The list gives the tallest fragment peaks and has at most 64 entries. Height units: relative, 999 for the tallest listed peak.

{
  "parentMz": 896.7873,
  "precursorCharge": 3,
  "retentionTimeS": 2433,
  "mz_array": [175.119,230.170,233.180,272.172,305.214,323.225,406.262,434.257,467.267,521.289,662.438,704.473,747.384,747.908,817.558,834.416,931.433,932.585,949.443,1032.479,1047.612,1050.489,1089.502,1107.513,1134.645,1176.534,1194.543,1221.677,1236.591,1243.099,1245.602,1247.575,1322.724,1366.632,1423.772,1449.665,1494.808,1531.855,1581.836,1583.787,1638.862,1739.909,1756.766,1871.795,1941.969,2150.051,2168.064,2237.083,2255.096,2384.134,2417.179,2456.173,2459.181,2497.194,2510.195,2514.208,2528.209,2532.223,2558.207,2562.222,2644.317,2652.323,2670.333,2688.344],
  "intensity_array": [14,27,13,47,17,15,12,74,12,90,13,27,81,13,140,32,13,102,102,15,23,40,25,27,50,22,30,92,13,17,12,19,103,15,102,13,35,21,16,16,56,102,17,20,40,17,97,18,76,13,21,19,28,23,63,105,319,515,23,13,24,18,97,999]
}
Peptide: (tmtpro)-ESPESDTGSATTSSDDIK(tmtpro)PR
Match probability: 0.99
Modifications: a TMTpro tag on the N-terminus and a TMTpro tag on K18 | Chemical formula: C98[13C]14H184N26[15N]4O45 | Calculated monoisotopic mass: 2687.3383 Da | Error: +0.7 ppm | Matched intensity: 67% | Bonds covered: 18 of 19 | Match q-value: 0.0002
Ion assignments: 175.119 y1, 272.172 y2, 305.214 tag ion, 406.262 a1, 434.257 b1, 521.289 b2, 704.473 y3, 747.384 b4, 747.908 y11^2+, 817.558 y4, 834.416 b5, 931.433 b6-H2O, 932.585 y5, 949.443 b6, 1032.479 b7-H2O, 1047.612 y6, 1050.489 b7, 1089.502 b8-H2O, 1107.513 b8, 1134.645 y7, 1176.534 b9-H2O, 1194.543 b9, 1221.677 y8, 1247.575 b10-H2O, 1322.724 y9, 1366.632 b11, 1423.772 y10, 1449.665 b12-H2O, 1494.808 y11, 1581.836 y12, 1638.862 y13, 1739.909 y14, 1756.766 b15, 1871.795 b16, 1941.969 y16, 2150.051 y18-H2O, 2168.064 y18, 2237.083 y19-H2O, 2255.096 y19, 2417.179 b18, 2497.194 b19-NH3, 2688.344 parent

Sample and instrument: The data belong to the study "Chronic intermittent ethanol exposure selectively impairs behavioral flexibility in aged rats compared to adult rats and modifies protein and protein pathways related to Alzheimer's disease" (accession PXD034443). Source organism: Rattus norvegicus. Conditions of this sample: material: hippocampus; time: young adult (8 weeks old at start); tmt mix: ethanol gavage and water gavage rats; fraction: 10. Enzyme used for proteolysis: trypsin. Data acquired on Q Exactive HF.